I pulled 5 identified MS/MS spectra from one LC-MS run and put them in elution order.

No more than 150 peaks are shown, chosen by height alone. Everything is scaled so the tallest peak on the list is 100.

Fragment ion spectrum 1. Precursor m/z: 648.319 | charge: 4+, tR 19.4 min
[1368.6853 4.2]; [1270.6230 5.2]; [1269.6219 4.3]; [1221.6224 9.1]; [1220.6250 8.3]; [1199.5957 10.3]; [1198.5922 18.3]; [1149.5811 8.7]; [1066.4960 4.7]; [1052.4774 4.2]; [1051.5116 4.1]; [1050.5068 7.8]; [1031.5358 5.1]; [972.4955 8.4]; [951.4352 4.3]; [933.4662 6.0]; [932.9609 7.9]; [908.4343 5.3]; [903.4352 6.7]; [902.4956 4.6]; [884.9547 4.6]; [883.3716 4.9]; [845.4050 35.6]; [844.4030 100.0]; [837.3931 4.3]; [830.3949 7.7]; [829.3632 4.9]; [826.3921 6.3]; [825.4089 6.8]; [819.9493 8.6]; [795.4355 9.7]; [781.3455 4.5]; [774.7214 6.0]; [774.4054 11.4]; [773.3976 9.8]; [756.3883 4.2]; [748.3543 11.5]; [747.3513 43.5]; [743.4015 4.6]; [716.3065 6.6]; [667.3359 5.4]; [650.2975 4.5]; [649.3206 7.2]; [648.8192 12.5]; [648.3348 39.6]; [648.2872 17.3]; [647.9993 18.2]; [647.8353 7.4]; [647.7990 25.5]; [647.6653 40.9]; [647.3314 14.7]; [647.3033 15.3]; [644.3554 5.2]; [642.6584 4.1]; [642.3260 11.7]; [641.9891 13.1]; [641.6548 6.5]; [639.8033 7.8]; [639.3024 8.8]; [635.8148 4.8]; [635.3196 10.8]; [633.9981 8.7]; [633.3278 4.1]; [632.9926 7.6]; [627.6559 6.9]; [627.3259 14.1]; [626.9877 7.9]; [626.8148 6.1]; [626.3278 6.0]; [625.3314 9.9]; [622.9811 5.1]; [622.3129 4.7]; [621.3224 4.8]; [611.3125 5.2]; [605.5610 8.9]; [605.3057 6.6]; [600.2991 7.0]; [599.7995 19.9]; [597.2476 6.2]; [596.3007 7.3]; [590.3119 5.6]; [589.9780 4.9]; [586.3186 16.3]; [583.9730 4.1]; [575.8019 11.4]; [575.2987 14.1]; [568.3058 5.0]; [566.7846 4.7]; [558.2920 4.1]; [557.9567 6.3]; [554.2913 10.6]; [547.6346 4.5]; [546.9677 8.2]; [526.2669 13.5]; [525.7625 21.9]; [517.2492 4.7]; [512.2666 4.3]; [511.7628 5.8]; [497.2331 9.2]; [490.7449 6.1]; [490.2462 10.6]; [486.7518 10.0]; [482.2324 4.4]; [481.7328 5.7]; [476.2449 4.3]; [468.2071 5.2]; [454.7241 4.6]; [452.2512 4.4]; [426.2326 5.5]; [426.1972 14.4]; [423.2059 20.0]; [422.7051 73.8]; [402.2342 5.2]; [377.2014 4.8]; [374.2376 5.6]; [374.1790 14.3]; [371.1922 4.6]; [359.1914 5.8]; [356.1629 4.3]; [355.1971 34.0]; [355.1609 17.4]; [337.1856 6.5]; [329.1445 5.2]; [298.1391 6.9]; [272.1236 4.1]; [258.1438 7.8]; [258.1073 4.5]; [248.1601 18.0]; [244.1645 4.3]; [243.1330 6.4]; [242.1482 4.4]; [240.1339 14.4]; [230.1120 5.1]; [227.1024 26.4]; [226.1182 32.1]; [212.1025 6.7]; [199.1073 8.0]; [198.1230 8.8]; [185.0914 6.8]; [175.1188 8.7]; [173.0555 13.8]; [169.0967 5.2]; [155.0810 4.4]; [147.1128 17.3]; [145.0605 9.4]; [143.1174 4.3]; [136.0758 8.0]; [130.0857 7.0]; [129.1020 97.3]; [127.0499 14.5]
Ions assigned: 147.1128: y1 +K; 248.1601: y2 +T; 377.2014: y3 +E; 650.2975: y6 +ASD; 747.3513: y7 +P; 374.1790: y7^2; 844.4030: y8 +P; 422.7051: y8^2; 972.4955: y9 +K; 486.7518: y9^2; 1198.5922: y11 +PE; 599.7995: y11^2; 1269.6219: y12 +A; 635.3196: y12^2; 932.9609: y18^2; 622.3129: y18^3; 605.3057: y23^4; 173.0555: b2 +GD; 129.1020: y1-H2O; 130.0857: y1-NH3; 359.1914: y3-H2O; 826.3921: y8-H2O; 355.1609: b7-NH3^2; 145.0605: a2; 242.1482: internal AAV; 272.1236: internal EAA; 298.1391: internal APE; 329.1445: internal QEA; 337.1856: internal PEK-H2O; 355.1971: internal PEK; 371.1922: internal EAAV; 426.1972: internal PQEA; 426.2326: internal EAKP; 452.2512: internal PEKP; 468.2071: internal PPASD; 497.2331: internal PQEAA; 554.2913: internal PQEAK; 596.3007: internal PQEAAV; 597.2476: internal PPASDE; 423.2059: y8^2 M+1; 600.2991: y11^2 M+1; 605.5610: y23^4 M+1; 748.3543: y7 M+1; 845.4050: y8 M+1; 933.4662: y18^2 M+1; 1199.5957: y11 M+1; 1270.6230: y12 M+1
Suggested sequence: GDPQEAKPQEAAVAPEKPPASDETK
Reliability: fairly high, 90%
Intensity explained: 46%
From protein: Myristoylated alanine-rich C-kinase substrate (MARCKS, P29966)

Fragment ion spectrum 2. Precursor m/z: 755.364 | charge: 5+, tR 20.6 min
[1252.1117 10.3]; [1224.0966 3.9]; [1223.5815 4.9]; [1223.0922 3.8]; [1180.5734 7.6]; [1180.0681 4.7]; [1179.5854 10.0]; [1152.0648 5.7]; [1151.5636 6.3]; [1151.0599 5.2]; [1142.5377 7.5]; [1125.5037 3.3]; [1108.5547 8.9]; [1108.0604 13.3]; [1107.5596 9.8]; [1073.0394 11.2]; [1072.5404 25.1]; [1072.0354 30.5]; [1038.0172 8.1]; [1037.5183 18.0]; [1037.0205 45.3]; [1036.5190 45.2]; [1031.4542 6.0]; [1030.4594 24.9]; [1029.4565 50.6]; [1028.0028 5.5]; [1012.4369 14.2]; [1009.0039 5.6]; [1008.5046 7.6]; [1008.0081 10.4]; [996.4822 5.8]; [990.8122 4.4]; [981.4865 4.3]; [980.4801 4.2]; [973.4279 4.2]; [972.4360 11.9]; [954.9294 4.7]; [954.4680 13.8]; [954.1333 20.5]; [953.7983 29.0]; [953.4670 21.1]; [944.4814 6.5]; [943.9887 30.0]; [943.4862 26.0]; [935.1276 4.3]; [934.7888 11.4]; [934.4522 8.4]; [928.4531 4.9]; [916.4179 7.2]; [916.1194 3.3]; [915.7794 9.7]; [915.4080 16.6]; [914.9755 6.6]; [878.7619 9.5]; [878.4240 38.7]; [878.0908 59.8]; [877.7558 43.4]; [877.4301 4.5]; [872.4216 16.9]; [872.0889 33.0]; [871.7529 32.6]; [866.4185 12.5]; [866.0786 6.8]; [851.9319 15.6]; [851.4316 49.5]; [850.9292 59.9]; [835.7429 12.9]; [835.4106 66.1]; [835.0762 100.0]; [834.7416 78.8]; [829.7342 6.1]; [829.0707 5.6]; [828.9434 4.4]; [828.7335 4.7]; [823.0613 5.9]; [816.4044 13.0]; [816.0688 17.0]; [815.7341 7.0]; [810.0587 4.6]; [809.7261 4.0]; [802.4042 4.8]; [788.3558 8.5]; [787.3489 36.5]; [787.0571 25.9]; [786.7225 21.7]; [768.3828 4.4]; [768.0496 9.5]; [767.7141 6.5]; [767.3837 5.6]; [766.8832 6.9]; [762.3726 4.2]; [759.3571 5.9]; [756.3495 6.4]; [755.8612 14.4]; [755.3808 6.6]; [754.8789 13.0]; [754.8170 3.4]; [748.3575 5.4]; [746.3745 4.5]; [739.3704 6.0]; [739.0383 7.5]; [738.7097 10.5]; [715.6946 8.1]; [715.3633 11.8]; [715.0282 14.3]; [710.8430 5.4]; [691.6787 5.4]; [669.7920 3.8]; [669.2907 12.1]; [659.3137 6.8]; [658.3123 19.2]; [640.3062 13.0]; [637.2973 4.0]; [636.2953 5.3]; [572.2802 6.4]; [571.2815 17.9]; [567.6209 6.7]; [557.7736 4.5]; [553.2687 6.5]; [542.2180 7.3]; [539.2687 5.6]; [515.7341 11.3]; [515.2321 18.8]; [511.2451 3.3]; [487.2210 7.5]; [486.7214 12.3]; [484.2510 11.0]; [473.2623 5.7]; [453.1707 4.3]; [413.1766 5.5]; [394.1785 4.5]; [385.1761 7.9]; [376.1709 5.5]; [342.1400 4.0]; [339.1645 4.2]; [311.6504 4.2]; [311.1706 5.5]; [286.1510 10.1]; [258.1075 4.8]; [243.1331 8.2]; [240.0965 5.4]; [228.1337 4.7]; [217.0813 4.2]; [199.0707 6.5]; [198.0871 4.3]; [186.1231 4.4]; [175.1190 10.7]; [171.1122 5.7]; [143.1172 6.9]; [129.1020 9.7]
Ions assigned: 175.1190: y1 +R; 473.2623: y7^2; 766.8832: y12^2; 802.4042: y13^2 +A; 850.9292: y14^2 +P; 567.6209: y14^3; 914.9755: y15^2 +K; 943.4862: y16^2 +G; 1008.0081: y17^2 +E; 1036.5190: y18^2 +G; 1072.0354: y19^2 +A; 715.0282: y19^3; 1107.5596: y20^2 +A; 738.7097: y20^3; 1151.0599: y21^2 +S; 1179.5854: y22^2 +G; 786.7225: y22^3; 1223.0922: y23^2 +S; 815.7341: y23^3; 834.7416: y24^3 +G; 877.7558: y25^3 +E; 934.4522: y27^3 +GL; 953.4670: y28^3 +G; 286.1510: b2 +RE; 484.2510: b4 +PT; 571.2815: b5 +S; 658.3123: b6 +S; 787.3489: b7 +E; 394.1785: b7^2; 915.4080: b8 +Q; 972.4360: b9 +G; 486.7214: b9^2; 1029.4565: b10 +G; 515.2321: b10^2; 1142.5377: b11 +L; 636.2953: b12^2 +E; 1028.0028: y18-NH3^2; 553.2687: b5-H2O; 640.3062: b6-H2O; 385.1761: b7-H2O^2; 1012.4369: b10-NH3; 1125.5037: b11-NH3; 759.3571: a7; 143.1172: internal GL-CO; 171.1122: internal GL; 186.1231: internal GK; 199.0707: internal SE-H2O; 217.0813: internal SE; 228.1337: internal GGL; 240.0965: internal EQ-H2O; 243.1331: internal LE; 258.1075: internal EQ; 487.2210: b9^2 M+1; 515.7341: b10^2 M+1; 572.2802: b5 M+1; 659.3137: b6 M+1; 715.3633: y19^3 M+1; 715.6946: y19^3 M+2; 739.0383: y20^3 M+1; 739.3704: y20^3 M+2; 767.3837: y12^2 M+1; 787.0571: y22^3 M+1; 788.3558: b7 M+1; 816.0688: y23^3 M+1; 816.4044: y23^3 M+2; 835.0762: y24^3 M+1; 835.4106: y24^3 M+2; 835.7429: y24^3 M+3; 851.4316: y14^2 M+1; 851.9319: y14^2 M+2; 878.0908: y25^3 M+1; 878.4240: y25^3 M+2; 878.7619: y25^3 M+3; 916.4179: b8 M+1; 934.7888: y27^3 M+1; 935.1276: y27^3 M+2; 943.9887: y16^2 M+1; 953.7983: y28^3 M+1; 954.1333: y28^3 M+2; 954.4680: y28^3 M+3; 1008.5046: y17^2 M+1; 1009.0039: y17^2 M+2; 1030.4594: b10 M+1; 1031.4542: b10 M+2; 1037.0205: y18^2 M+1; 1037.5183: y18^2 M+2; 1038.0172: y18^2 M+3; 1072.5404: y19^2 M+1; 1073.0394: y19^2 M+2; 1108.0604: y20^2 M+1; 1108.5547: y20^2 M+2; 1151.5636: y21^2 M+1; 1152.0648: y21^2 M+2
Suggested sequence: REPTSSEQGGLEGSGSAAGEGKPALSEEERQEQTKR
Reliability: high, 99%
Intensity explained: 80%
From protein: UBX domain-containing protein 1 (UBXN1, Q04323)

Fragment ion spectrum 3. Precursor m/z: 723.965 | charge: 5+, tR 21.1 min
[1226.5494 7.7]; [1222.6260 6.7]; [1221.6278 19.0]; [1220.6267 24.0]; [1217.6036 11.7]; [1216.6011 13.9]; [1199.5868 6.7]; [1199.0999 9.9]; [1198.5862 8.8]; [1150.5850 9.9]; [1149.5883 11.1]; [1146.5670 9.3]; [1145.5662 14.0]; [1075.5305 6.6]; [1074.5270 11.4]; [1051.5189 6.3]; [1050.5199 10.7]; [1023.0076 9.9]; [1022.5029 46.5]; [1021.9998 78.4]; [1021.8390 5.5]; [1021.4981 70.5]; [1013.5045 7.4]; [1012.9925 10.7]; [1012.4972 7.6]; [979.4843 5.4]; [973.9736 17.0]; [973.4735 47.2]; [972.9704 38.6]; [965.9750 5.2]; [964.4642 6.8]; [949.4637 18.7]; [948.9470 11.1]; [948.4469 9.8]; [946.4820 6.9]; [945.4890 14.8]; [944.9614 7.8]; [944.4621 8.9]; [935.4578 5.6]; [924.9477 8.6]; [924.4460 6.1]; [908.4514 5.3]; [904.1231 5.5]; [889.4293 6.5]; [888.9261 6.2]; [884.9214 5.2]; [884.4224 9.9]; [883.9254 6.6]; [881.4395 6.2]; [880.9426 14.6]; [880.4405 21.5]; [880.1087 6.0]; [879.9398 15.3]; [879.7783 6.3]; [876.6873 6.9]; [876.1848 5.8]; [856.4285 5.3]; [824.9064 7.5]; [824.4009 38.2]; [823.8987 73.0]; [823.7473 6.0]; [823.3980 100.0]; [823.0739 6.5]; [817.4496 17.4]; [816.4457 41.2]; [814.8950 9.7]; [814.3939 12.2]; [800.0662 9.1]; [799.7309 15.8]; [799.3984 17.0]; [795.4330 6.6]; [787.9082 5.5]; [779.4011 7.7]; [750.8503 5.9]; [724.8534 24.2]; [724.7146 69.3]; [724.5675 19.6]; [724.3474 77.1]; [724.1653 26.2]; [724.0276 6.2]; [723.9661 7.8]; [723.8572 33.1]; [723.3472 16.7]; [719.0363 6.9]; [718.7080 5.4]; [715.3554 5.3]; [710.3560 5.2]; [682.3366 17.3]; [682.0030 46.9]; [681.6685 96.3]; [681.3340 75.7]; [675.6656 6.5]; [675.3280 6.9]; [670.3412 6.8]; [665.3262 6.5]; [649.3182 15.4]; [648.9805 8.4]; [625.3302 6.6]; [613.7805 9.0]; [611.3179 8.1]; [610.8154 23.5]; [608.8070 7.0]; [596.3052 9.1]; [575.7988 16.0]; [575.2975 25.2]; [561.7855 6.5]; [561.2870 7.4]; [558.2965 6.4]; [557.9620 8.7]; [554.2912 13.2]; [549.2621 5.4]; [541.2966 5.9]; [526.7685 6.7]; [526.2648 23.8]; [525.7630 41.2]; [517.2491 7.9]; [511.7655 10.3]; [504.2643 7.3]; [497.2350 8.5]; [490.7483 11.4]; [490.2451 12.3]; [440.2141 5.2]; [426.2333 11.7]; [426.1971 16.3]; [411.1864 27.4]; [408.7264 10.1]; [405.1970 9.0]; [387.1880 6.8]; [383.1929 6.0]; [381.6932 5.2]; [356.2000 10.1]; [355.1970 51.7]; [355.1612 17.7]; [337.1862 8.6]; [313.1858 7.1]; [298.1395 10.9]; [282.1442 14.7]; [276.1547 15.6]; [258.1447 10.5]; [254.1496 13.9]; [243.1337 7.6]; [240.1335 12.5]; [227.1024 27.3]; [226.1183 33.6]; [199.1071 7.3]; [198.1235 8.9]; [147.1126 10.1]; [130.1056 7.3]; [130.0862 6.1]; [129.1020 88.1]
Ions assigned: 147.1126: y1 +K; 276.1547: y2 +E; 405.1970: y3 +E; 504.2643: y4 +V; 816.4457: y7 +PSK; 408.7264: y7^2; 945.4890: y8 +E; 1074.5270: y9 +E; 1145.5662: y10 +A; 1216.6011: y11 +A; 608.8070: y11^2; 888.9261: y16^2; 924.4460: y17^2 +A; 972.9704: y18^2 +P; 648.9805: y18^3; 1198.5862: y22^2; 799.3984: y22^3; 823.0739: y23^3 +A; 879.7783: y25^3 +AV; 226.1183: b2 +PQ; 355.1612: b3 +E; 426.1971: b4 +A; 554.2912: b5 +K; 779.4011: b7 +PQ; 908.4514: b8 +E; 979.4843: b9 +A; 490.2451: b9^2; 1050.5199: b10 +A; 525.7630: b10^2; 1149.5883: b11 +V; 575.2975: b11^2; 1220.6267: b12 +A; 610.8154: b12^2; 787.9082: b15^2 +PEK; 557.9620: b16^3 +P; 129.1020: y1-H2O; 130.0862: y1-NH3; 258.1447: y2-H2O; 387.1880: y3-H2O; 964.4642: y18-NH3^2; 381.6932: b7-NH3^2; 517.2491: b10-NH3^2; 715.3554: b14-NH3^2; 1012.4972: b20-H2O^2; 1012.9925: b20-NH3^2; 198.1235: a2; 723.9661: p^5; 199.1071: internal PE-CO; 227.1024: internal PE; 298.1395: internal APE; 313.1858: internal PSK; 337.1862: internal PEK-H2O; 355.1970: internal PEK; 426.2333: internal EAKP; 497.2350: internal PQEAA; 541.2966: internal PSKVE; 596.3052: internal PQEAAV; 670.3412: internal PSKVEE; 130.1056: y1-H2O M+1; 356.2000: internal PEK M+1; 490.7483: b9^2 M+1; 526.2648: b10^2 M+1; 526.7685: b10^2 M+2; 558.2965: b16^3 M+1; 575.7988: b11^2 M+1; 611.3179: b12^2 M+1; 649.3182: y18^3 M+1; 724.1653: p^5 M+1; 799.7309: y22^3 M+1; 800.0662: y22^3 M+2; 817.4496: y7 M+1; 880.1087: y25^3 M+1; 889.4293: y16^2 M+1; 924.9477: y17^2 M+1; 973.4735: y18^2 M+1; 973.9736: y18^2 M+2; 1051.5189: b10 M+1; 1075.5305: y9 M+1; 1146.5670: y10 M+1; 1150.5850: b11 M+1; 1217.6036: y11 M+1; 1221.6278: b12 M+1; 1222.6260: b12 M+2
Suggested sequence: PQEAKPQEAAVAPEKPPASDETKAAEEPSKVEEK
Reliability: high, 99%
Intensity explained: 47%
From protein: Myristoylated alanine-rich C-kinase substrate (MARCKS, P29966)

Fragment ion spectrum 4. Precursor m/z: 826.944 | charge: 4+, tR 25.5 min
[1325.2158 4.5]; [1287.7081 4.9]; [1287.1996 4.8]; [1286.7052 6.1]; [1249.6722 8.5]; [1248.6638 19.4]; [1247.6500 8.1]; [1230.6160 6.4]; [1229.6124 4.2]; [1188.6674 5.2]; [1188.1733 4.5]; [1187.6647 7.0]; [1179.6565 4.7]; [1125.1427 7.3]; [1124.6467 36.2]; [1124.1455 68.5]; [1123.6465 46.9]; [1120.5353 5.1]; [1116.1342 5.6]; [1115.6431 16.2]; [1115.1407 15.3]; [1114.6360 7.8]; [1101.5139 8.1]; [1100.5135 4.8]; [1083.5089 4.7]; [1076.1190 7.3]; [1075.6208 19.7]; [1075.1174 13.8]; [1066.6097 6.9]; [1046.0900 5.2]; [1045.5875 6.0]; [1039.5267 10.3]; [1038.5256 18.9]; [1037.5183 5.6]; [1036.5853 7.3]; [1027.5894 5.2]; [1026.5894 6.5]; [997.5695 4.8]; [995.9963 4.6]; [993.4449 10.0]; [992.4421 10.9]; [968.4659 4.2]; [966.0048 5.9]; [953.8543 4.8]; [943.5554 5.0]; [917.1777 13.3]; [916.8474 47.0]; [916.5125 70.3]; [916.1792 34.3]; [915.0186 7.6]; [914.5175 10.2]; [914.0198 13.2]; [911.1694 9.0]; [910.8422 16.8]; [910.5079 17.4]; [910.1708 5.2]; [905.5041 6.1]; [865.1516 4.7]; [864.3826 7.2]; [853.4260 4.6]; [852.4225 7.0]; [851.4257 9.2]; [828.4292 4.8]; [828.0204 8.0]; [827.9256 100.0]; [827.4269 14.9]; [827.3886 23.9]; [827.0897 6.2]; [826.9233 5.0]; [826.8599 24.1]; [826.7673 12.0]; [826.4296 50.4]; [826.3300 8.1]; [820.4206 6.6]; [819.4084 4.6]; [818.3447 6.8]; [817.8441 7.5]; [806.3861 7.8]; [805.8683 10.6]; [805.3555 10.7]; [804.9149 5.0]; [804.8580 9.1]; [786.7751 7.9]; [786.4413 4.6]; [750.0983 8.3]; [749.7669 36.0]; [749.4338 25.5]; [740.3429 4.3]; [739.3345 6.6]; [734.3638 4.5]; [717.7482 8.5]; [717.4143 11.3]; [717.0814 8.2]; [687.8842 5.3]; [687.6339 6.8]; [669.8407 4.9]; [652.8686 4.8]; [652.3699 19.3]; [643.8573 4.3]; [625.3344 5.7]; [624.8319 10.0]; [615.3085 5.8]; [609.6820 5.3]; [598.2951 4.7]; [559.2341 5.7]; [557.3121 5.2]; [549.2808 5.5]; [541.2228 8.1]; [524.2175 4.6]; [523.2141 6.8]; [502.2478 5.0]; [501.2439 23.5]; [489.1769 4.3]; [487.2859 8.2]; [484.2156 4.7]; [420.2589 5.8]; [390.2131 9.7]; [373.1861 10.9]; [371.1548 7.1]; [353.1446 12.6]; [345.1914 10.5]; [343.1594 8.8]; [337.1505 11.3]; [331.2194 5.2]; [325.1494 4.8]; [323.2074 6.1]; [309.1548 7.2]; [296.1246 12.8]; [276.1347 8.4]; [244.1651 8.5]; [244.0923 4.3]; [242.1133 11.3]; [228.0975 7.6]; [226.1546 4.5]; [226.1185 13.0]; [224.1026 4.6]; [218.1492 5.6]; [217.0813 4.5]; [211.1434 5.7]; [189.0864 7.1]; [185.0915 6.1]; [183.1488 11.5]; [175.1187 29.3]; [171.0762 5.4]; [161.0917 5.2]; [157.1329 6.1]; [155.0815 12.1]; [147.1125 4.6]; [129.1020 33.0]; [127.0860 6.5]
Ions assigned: 175.1187: y1 +R; 331.2194: y2 +R; 557.3121: y4 +PE; 652.3699: y10^2; 914.0198: y15^2; 609.6820: y15^3; 1026.5894: y17^2 +PK; 1075.1174: y18^2 +P; 717.0814: y18^3; 1123.6465: y19^2 +P; 749.4338: y19^3; 1187.6647: y20^2 +Q; 916.1792: y24^3; 189.0864: b2 +ST; 343.1594: b4 +GP; 559.2341: b6 +SE; 1286.7052: y10-NH3; 643.8573: y10-NH3^2; 905.5041: y15-NH3^2; 1066.6097: y18-NH3^2; 1114.6360: y19-H2O^2; 1115.1407: y19-NH3^2; 171.0762: b2-H2O; 228.0975: b3-H2O; 325.1494: b4-H2O; 541.2228: b6-H2O; 161.0917: a2; 224.1026: internal GPS-H2O; 226.1185: internal PGA; 242.1133: internal GPS; 276.1347: internal GAF; 323.2074: internal PPK; 371.1548: internal GPSE; 373.1861: internal FQP; 420.2589: internal PPPK; 501.2439: internal PGAFQ; 598.2951: internal PGAFQP; 502.2478: internal PGAFQ M+1; 652.8686: y10^2 M+1; 717.4143: y18^3 M+1; 717.7482: y18^3 M+2; 749.7669: y19^3 M+1; 750.0983: y19^3 M+2; 914.5175: y15^2 M+1; 915.0186: y15^2 M+2; 916.5125: y24^3 M+1; 916.8474: y24^3 M+2; 917.1777: y24^3 M+3; 1075.6208: y18^2 M+1; 1076.1190: y18^2 M+2; 1115.6431: y19-NH3^2 M+1; 1124.1455: y19^2 M+1; 1124.6467: y19^2 M+2; 1125.1427: y19^2 M+3; 1188.1733: y20^2 M+1; 1188.6674: y20^2 M+2; 1287.7081: y10-NH3 M+1
Suggested sequence: STGPSEPGAFQPPPKPVIVDKHRPVEPERR
Reliability: fairly high, 90%
Intensity explained: 48%
From protein: Large ribosomal subunit protein bL19m (MRPL19, P49406)

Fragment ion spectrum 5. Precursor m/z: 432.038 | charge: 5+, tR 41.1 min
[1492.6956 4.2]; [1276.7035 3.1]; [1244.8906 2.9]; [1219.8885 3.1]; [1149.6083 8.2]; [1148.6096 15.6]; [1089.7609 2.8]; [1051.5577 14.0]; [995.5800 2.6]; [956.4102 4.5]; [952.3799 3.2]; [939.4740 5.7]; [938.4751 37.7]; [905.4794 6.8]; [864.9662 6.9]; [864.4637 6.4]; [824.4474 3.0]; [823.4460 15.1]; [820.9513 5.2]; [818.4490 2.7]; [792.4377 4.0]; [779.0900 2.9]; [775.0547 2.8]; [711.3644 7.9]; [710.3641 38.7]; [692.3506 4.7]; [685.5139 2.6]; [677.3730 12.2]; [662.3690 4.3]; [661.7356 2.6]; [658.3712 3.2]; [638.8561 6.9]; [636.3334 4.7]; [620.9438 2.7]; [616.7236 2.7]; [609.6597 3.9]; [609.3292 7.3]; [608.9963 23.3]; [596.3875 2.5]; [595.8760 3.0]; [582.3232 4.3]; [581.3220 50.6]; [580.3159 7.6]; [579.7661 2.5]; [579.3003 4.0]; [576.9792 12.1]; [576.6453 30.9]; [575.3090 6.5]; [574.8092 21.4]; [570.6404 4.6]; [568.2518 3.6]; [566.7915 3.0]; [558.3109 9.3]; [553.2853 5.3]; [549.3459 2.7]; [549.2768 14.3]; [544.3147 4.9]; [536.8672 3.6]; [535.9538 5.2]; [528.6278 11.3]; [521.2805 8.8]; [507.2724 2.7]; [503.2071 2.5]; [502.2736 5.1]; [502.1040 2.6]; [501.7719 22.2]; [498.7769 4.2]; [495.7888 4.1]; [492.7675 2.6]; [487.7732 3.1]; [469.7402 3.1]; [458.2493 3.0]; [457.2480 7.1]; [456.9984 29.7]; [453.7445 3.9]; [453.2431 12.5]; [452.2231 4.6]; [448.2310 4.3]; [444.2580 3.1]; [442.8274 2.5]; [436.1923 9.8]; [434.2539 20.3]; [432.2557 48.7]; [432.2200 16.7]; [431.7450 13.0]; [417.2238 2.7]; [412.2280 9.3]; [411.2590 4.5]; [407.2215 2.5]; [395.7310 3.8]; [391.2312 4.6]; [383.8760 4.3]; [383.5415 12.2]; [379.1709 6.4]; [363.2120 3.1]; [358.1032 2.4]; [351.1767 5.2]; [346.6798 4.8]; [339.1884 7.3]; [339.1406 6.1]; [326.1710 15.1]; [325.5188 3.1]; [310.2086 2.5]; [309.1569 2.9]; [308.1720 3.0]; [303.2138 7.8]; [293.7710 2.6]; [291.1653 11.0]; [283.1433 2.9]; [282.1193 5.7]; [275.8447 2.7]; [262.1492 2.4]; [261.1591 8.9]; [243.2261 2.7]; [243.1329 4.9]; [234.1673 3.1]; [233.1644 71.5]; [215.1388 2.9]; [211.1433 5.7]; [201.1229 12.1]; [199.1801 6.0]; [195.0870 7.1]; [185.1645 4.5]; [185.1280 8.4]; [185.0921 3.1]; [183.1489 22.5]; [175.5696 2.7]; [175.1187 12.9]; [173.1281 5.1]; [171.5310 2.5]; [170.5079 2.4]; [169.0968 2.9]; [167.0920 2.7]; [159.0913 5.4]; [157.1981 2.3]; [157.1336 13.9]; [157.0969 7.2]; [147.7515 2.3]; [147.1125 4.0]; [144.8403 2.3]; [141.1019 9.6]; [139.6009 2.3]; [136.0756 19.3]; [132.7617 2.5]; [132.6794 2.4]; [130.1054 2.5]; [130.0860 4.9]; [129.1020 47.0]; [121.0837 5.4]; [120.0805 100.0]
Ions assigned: 175.1187: y1 +R; 303.2138: y2 +K; 434.2539: y3 +M; 581.3220: y4 +F; 291.1653: y4^2; 823.4460: y6 +IE; 412.2280: y6^2; 938.4751: y7 +D; 469.7402: y7^2; 1051.5577: y8 +L; 1148.6096: y9 +P; 574.8092: y9^2; 383.5415: y9^3; 1276.7035: y10 +K; 638.8561: y10^2; 792.4377: y13^2 +HGL; 528.6278: y13^3; 820.9513: y14^2 +G; 864.4637: y15^2 +S; 576.6453: y15^3; 608.9963: y16^3 +P; 261.1591: b2 +FI; 710.3641: b7; 417.2238: y3-NH3; 692.3506: b7-H2O; 346.6798: b7-H2O^2; 233.1644: a2; 141.1019: internal AP-CO; 157.0969: internal PS-CO; 157.1336: internal IA-CO; 167.0920: internal GH-CO; 169.0968: internal AP; 183.1489: internal PL-CO; 185.0921: internal PS; 185.1280: internal IA; 195.0870: internal GH; 211.1433: internal PL; 215.1388: internal IE-CO; 243.1329: internal IE; 282.1193: internal SGH; 308.1720: internal HGL; 326.1710: internal PLD; 339.1406: internal SGHG; 379.1709: internal PSGH; 436.1923: internal PSGHG; 549.2768: internal PSGHGL; 120.0805: imm(F); 121.0837: imm(F) M+1; 234.1673: a2 M+1; 383.8760: y9^3 M+1; 575.3090: y9^2 M+1; 576.9792: y15^3 M+1; 582.3232: y4 M+1; 609.3292: y16^3 M+1; 609.6597: y16^3 M+2; 711.3644: b7 M+1; 824.4474: y6 M+1; 864.9662: y15^2 M+1; 939.4740: y7 M+1; 1149.6083: y9 M+1
Suggested sequence: FIAPSGHGLKPLDIEFMKR
Reliability: high, 99%
Intensity explained: 60%
From protein: Septin-7 (SEPTIN7, Q16181)

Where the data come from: The sample is from Homo sapiens. Conditions of this sample: clinical group: histologically normal; time: fetal; material: testis; extract: basic reversed-phase peptide fractionation; method: basic reversed-phase fractionation, LTQ Orbitrap Elite; fraction: 02. Ion dissociation was performed by HCD.